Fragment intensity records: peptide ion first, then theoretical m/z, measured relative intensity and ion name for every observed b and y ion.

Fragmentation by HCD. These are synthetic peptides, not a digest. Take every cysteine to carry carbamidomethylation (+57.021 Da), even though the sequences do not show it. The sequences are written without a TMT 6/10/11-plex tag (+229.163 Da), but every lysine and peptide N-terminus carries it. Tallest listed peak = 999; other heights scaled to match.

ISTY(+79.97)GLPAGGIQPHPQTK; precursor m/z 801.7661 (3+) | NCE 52
(343.254, 999) = b1, (351.721, 30) = y4^2+, (376.276, 549) = y1, (430.286, 509) = b2, (477.323, 649) = y2
(531.334, 460) = b3, (589.348, 40) = y8^2+, (605.382, 280) = y3, (702.435, 779) = y4, (774.364, 230) = b4
(831.385, 719) = b5, (944.469, 380) = b6, (1112.559, 30) = b8, (1226.602, 30) = b10

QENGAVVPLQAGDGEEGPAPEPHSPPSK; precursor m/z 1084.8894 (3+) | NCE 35
(329.210, 30) = y4^2+, (358.229, 80) = b1, (376.276, 60) = y1, (441.256, 20) = y6^2+, (463.308, 40) = y2
(487.271, 80) = b2, (489.782, 80) = y7^2+, (560.361, 200) = y3, (601.314, 60) = b3, (602.830, 50) = y9^2+
(657.413, 999) = y4, (658.336, 50) = b4, (686.875, 30) = y11^2+, (715.385, 70) = y12^2+, (729.373, 360) = b5
(744.445, 350) = y5, (779.907, 20) = y13^2+, (828.441, 629) = b6, (872.939, 40) = y15^2+, (881.504, 60) = y6
(927.510, 799) = b7, (978.557, 220) = y7, (994.482, 10) = y18^2+, (1024.562, 10) = b8, (1107.600, 10) = y8
(1137.646, 70) = b9, (1163.579, 30) = y21^2+, (1204.652, 90) = y9, (1255.111, 10) = b23^2+, (1265.705, 60) = b10
(1275.689, 20) = y10, (1336.742, 30) = b11, (1372.742, 20) = y11, (1429.764, 30) = y12, (1508.791, 40) = b13
(1694.855, 20) = b15, (1744.870, 10) = y15, (1823.897, 10) = b16

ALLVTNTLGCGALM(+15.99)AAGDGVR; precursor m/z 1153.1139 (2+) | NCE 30
(175.119, 180) = y1, (301.207, 350) = b1, (331.209, 999) = y3, (414.291, 529) = b2, (446.236, 20) = y4
(503.257, 120) = y5, (527.375, 809) = b3, (574.294, 100) = y6, (626.444, 779) = b4, (645.331, 130) = y7
(727.492, 280) = b5, (792.367, 40) = y8, (841.534, 170) = b6, (905.451, 60) = y9, (942.582, 290) = b7
(1033.510, 100) = y11, (1055.666, 290) = b8, (1193.540, 60) = y12, (1250.562, 290) = y13, (1272.718, 100) = b10
(1329.740, 40) = b11, (1363.646, 120) = y14, (1464.693, 90) = y15, (1513.861, 170) = b13, (1578.736, 110) = y16
(1660.896, 30) = b14, (1679.784, 300) = y17, (1731.933, 40) = b15, (1778.852, 160) = y18, (1802.971, 30) = b16
(1891.936, 60) = y19, (1975.019, 100) = b18

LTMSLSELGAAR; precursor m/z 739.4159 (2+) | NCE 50
(175.119, 999) = y1, (246.156, 130) = y2, (317.193, 80) = y3, (343.254, 669) = b1, (374.215, 150) = y4
(444.302, 599) = b2, (487.299, 260) = y5, (575.342, 410) = b3, (616.341, 40) = y6, (662.374, 639) = b4
(703.373, 40) = y7, (775.459, 170) = b5, (816.457, 40) = y8, (862.491, 140) = b6, (903.489, 30) = y9
(991.533, 70) = b7, (1034.530, 20) = y10, (1135.578, 20) = y11

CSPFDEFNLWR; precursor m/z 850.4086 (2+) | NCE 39
(175.119, 729) = y1, (361.198, 170) = y2, (390.201, 799) = b1, (474.282, 110) = y3, (477.233, 559) = b2
(588.325, 80) = y4, (721.354, 140) = b4, (735.394, 330) = y5, (836.381, 799) = b5, (864.436, 999) = y6
(965.424, 470) = b6, (979.463, 90) = y7, (1112.492, 110) = b7, (1126.532, 70) = y8, (1223.584, 340) = y9
(1226.535, 240) = b8, (1310.616, 160) = y10, (1339.619, 60) = b9

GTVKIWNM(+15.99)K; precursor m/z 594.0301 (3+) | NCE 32
(376.276, 43) = y1, (422.786, 65) = b4^2+, (479.328, 130) = b5^2+, (487.308, 22) = b3, (572.368, 999) = b6^2+
(629.390, 65) = b7^2+, (637.354, 43) = y3, (823.433, 22) = y4

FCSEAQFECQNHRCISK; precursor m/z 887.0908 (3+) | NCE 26
(376.276, 896) = y1, (377.239, 861) = b1, (446.765, 103) = y5^2+, (463.308, 586) = y2, (515.295, 379) = y6^2+
(537.269, 482) = b2, (572.316, 207) = y7^2+, (576.392, 241) = y3, (624.301, 276) = b3, (636.346, 103) = y8^2+
(716.361, 792) = y9^2+, (736.422, 792) = y4, (753.344, 861) = b4, (780.882, 207) = y10^2+, (824.381, 551) = b5
(918.446, 276) = y12^2+, (952.440, 930) = b6, (953.964, 723) = y13^2+, (962.425, 138) = b13^2+, (1018.486, 241) = y14^2+
(1029.583, 103) = y6, (1062.002, 344) = y15^2+, (1099.508, 517) = b7, (1142.017, 792) = y16^2+, (1142.498, 999) = b16^2+
(1228.551, 689) = b8, (1388.581, 172) = b9, (1431.715, 138) = y9, (1516.640, 103) = b10, (1560.757, 103) = y10
(1630.683, 172) = b11, (1707.826, 138) = y11

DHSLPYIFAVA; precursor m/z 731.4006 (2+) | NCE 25
(189.123, 60) = y2, (260.160, 20) = y3, (390.216, 50) = b5^2+, (407.229, 30) = y4, (471.748, 390) = b6^2+
(482.256, 10) = b2, (528.290, 719) = b7^2+, (569.288, 30) = b3, (601.824, 839) = b8^2+, (637.343, 999) = b9^2+
(682.372, 310) = b4, (683.376, 100) = y6, (686.877, 110) = b10^2+, (780.429, 20) = y7, (942.488, 80) = b6
(1055.572, 80) = b7, (1202.641, 20) = b8, (1273.678, 40) = b9

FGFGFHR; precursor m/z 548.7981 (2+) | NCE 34
(175.119, 999) = y1, (312.178, 70) = y2, (377.239, 150) = b1, (434.260, 70) = b2, (459.246, 20) = y3
(461.742, 100) = b6^2+, (516.268, 60) = y4, (581.328, 80) = b3, (638.350, 260) = b4, (663.336, 30) = y5
(720.358, 200) = y6, (785.418, 410) = b5, (922.477, 230) = b6

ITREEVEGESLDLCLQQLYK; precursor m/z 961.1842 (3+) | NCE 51
(300.705, 120) = b3^2+, (343.254, 619) = b1, (365.226, 90) = b4^2+, (376.276, 999) = y1, (429.748, 330) = b5^2+
(444.302, 260) = b2, (479.282, 50) = b6^2+, (539.339, 729) = y2, (543.803, 260) = b7^2+, (572.314, 210) = b8^2+
(600.403, 100) = b3, (636.835, 370) = b9^2+, (652.423, 220) = y3, (680.351, 160) = b10^2+, (729.446, 70) = b4
(736.893, 40) = b11^2+, (780.482, 60) = y4, (794.407, 230) = b12^2+, (858.488, 180) = b5, (957.557, 40) = b6
(1086.599, 100) = b7, (1115.565, 30) = b17^2+, (1143.621, 60) = b8, (1272.663, 80) = b9, (1359.695, 60) = b10
(1587.806, 60) = b12